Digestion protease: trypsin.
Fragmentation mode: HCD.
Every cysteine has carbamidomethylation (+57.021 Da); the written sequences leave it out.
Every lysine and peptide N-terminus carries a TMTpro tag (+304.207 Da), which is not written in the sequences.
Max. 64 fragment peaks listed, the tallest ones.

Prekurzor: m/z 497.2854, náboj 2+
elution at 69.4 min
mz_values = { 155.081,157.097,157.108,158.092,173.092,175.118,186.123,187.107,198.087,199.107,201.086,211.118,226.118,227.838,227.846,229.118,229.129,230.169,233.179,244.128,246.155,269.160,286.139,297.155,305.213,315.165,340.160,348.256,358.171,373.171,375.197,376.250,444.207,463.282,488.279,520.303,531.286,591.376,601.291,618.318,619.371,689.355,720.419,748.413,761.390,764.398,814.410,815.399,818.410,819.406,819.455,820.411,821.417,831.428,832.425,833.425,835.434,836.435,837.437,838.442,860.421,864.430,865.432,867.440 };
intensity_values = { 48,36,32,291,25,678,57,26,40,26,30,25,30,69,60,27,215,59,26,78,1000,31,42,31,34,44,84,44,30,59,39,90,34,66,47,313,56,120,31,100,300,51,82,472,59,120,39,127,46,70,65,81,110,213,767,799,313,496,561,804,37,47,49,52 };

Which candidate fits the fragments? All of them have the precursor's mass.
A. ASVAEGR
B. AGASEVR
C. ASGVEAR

Answer: C
The b and y ions that match come to 6 for A, 4 for B and 11 for C.

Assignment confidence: confident, 99%
Fragment matches: y2 246.16 | y1 175.12 | b5 748.41 | b3 520.30 | b4 619.37 | y1-NH3 158.09 | y2-NH3 229.13 | a4 591.38 | y6 618.32 | b1 376.25 | a5 720.42 | int SGV 244.13 | b2 463.28 | b6 819.46 | int SGVE 373.17 | y5 531.29 | parent-H2O²⁺ 488.28 | a1 348.26 | int GVE 286.14 | y3 375.20 | tag ion 305.21 | y1-H2O 157.11 | y6-NH3 601.29 | y3-NH3 358.17 | int SGV-H2O 226.12